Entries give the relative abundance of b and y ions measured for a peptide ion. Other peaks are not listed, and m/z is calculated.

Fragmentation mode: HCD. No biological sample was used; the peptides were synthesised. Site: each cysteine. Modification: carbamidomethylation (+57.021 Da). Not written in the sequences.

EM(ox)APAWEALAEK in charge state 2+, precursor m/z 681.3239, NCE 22
507.766,1.000 [y9++]
1014.525,0.640 [y9]
660.356,0.350 [y6]
348.122,0.340 [b3]
543.285,0.320 [y10++]
277.085,0.310 [b2]
347.193,0.240 [y3]
846.436,0.230 [y7]
1085.563,0.230 [y10]
531.314,0.200 [y5]
276.155,0.110 [y2]
460.277,0.090 [y4]
147.113,0.080 [y1]
917.473,0.080 [y8]
616.803,0.030 [y11++]
516.212,0.020 [b5]
702.292,0.020 [b6]

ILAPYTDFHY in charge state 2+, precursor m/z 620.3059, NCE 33
227.175,1.000 [b2]
942.399,0.790 [y7]
471.703,0.580 [y7++]
1013.436,0.410 [y8]
682.283,0.340 [y5]
845.346,0.330 [y6]
319.140,0.320 [y2]
466.208,0.190 [y3]
298.213,0.130 [b3]
507.222,0.100 [y8++]
581.235,0.100 [y4]
182.081,0.050 [y1]
1126.520,0.050 [y9]

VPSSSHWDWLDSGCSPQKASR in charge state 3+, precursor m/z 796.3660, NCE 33
686.394,1.000 [y6]
1192.537,0.700 [y11]
773.426,0.560 [y7]
1077.511,0.550 [y10]
990.479,0.420 [y9]
539.259,0.340 [y10++]
343.701,0.300 [y6++]
933.457,0.270 [y8]
896.907,0.260 [y15++]
333.188,0.250 [y3]
896.390,0.250 [b8]
461.283,0.240 [y4]
1144.511,0.230 [y20++]
175.119,0.220 [y1]
1095.985,0.220 [y19++]
965.437,0.190 [y16++]
1305.622,0.160 [y12]
803.868,0.150 [y14++]
387.217,0.140 [y7++]
589.342,0.140 [y5]
596.772,0.140 [y11++]
746.354,0.140 [y13++]
1606.728,0.130 [y14]
197.128,0.120 [b2]
262.151,0.120 [y2]
595.283,0.120 [b6]
1082.469,0.120 [b9]
467.232,0.110 [y8++]
1491.701,0.110 [y13]
495.743,0.100 [y9++]
1310.580,0.100 [b11]
448.698,0.090 [b8++]
653.314,0.090 [y12++]
781.363,0.070 [b7]
1052.469,0.070 [y18++]
655.794,0.060 [b11++]
1008.953,0.060 [y17++]
1792.807,0.060 [y15]
541.738,0.050 [b9++]
699.310,0.050 [b12++]
598.280,0.040 [b10++]
1195.553,0.040 [b10]

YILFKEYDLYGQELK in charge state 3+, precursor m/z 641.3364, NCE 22
823.427,1.000 [y13++]
277.155,0.280 [b2]
574.320,0.230 [y5]
737.383,0.200 [y6]
766.885,0.160 [y12++]
767.385,0.140 [b12++]
1072.535,0.090 [b8]
369.195,0.070 [y6++]
693.351,0.070 [y11++]
879.969,0.060 [y14++]
1185.619,0.060 [b9]
850.467,0.050 [y7]
390.239,0.040 [b3]
536.771,0.040 [b8++]
593.313,0.030 [b9++]
147.113,0.020 [y1]
260.197,0.020 [y2]
425.737,0.020 [y7++]
517.298,0.020 [y4]
965.494,0.020 [y8]
1128.557,0.020 [y9]
1257.600,0.020 [y10]
389.239,0.010 [y3]
674.845,0.010 [b10++]

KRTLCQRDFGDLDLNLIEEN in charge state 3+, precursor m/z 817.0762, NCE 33
803.394,1.000 [b13++]
916.957,0.960 [b15++]
133.061,0.810 [y1]
689.338,0.550 [b11++]
973.499,0.450 [b16++]
859.936,0.230 [b14++]
1094.563,0.190 [b18++]
1030.041,0.150 [b17++]
529.780,0.140 [b8++]
262.103,0.130 [y2]
391.146,0.090 [y3]
745.880,0.090 [b12++]
1159.084,0.060 [b19++]
285.203,0.030 [b2]
504.230,0.030 [y4]
603.314,0.020 [b9++]
631.825,0.020 [b10++]
943.525,0.020 [b7]
1058.552,0.020 [b8]
1072.552,0.020 [y9]
472.266,0.010 [b7++]
499.335,0.010 [b4]

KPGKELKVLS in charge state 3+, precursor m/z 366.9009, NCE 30
106.050,1.000 [y1]
485.800,0.857 [y9++]
219.134,0.413 [y2]
653.398,0.413 [b6]
283.176,0.397 [b3]
327.203,0.254 [b6++]
440.784,0.238 [b8++]
411.271,0.175 [b4]
226.155,0.159 [b2]
446.297,0.159 [y4]
437.274,0.127 [y8++]
559.381,0.127 [y5]
873.540,0.127 [y8]
391.250,0.111 [b7++]
408.763,0.095 [y7++]
781.493,0.095 [b7]
688.424,0.079 [y6]
816.519,0.048 [y7]
880.561,0.048 [b8]

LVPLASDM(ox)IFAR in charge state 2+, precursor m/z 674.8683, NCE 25
568.792,1.000 [y10++]
926.440,0.100 [y8]
1136.577,0.080 [y10]
213.160,0.050 [b2]
855.403,0.050 [y7]
1039.524,0.020 [y9]
768.371,0.010 [y6]

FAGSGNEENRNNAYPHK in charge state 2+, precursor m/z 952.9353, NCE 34
381.224,1.000 [y3]
1524.646,0.680 [b14]
284.172,0.380 [y2]
1361.583,0.200 [b13]
219.113,0.110 [b2]
681.295,0.100 [b13++]
879.883,0.090 [b16++]
843.883,0.070 [y15++]
544.288,0.060 [y4]
645.777,0.060 [b12++]
1062.460,0.060 [b10]
1176.503,0.060 [b11]
1113.555,0.050 [y9]
1242.597,0.050 [y10]
147.113,0.030 [y1]
771.856,0.030 [y13++]
879.401,0.030 [y16++]
1542.704,0.030 [y13]
276.134,0.020 [b3]
615.325,0.020 [y5]
1686.758,0.020 [y15]

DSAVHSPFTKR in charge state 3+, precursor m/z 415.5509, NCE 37
648.383,1.000 [y5]
735.415,0.740 [y6]
175.119,0.460 [y1]
404.262,0.320 [y3]
551.330,0.260 [y4]
436.741,0.190 [y7++]
872.474,0.160 [y7]
303.214,0.140 [y2]
203.066,0.130 [b2]
324.695,0.110 [y5++]
368.211,0.070 [y6++]
274.103,0.040 [b3]
486.275,0.030 [y8++]
510.231,0.020 [b5]
521.793,0.020 [y9++]
597.263,0.020 [b6]
202.634,0.010 [y3++]
276.169,0.010 [y4++]
565.309,0.010 [y10++]

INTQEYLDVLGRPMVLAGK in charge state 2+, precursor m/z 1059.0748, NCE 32
928.540,1.000 [y9]
1255.719,0.970 [y12]
1041.624,0.770 [y10]
1140.692,0.720 [y11]
1368.803,0.720 [y13]
1531.866,0.700 [y14]
275.171,0.590 [y3]
204.134,0.530 [y2]
228.134,0.520 [b2]
1660.909,0.450 [y15]
388.255,0.440 [y4]
715.417,0.390 [y7]
329.182,0.290 [b3]
945.511,0.290 [y17++]
586.283,0.240 [b5]
1402.733,0.230 [b12]
749.346,0.170 [b6]
1002.533,0.170 [y18++]
147.113,0.160 [y1]
871.518,0.140 [y8]
457.241,0.120 [b4]
894.987,0.120 [y16++]
487.324,0.110 [y5]
977.457,0.110 [b8]
766.437,0.100 [y14++]
1729.894,0.100 [b15]
1788.968,0.100 [y16]
830.958,0.090 [y15++]
1842.978,0.090 [b16]
1076.526,0.060 [b9]
1890.015,0.060 [y17]
862.430,0.050 [b7]
1914.015,0.050 [b17]
815.917,0.040 [b14++]
701.870,0.030 [b12++]
1630.826,0.030 [b14]
1971.037,0.030 [b18]
570.850,0.020 [y11++]
1189.610,0.020 [b10]